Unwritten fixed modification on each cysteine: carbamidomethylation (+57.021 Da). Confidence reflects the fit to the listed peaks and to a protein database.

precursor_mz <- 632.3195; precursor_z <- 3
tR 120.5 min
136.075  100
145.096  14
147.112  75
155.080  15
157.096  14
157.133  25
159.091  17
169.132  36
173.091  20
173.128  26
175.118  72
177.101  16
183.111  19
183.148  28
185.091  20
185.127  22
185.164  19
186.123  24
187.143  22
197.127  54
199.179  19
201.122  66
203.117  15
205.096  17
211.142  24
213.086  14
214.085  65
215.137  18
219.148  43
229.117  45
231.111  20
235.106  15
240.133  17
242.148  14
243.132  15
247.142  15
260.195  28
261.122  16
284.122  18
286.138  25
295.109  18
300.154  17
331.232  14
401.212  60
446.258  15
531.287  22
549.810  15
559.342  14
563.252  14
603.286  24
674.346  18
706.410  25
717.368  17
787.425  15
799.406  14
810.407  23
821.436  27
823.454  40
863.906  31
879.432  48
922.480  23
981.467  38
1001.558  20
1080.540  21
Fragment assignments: 147.112: y1 +K, 260.195: y2 +I, 799.406: b8, 240.133: b3-NH3
Sequence: AGKPITCATQM[Oxidation]LESMIK (confidence 45%); else AGKPITCATQMLESM[Oxidation]IK (confidence 10%); else another sequence or form (confidence 45%)
Measured neutral mass: 1893.937 Da

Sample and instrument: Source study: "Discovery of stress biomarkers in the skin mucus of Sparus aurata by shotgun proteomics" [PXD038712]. The analysed material came from Sparus aurata. Experimental condition: material: skin mucus; treatment: hypoxia. Digestion protease: trypsin. Acquired on Q Exactive.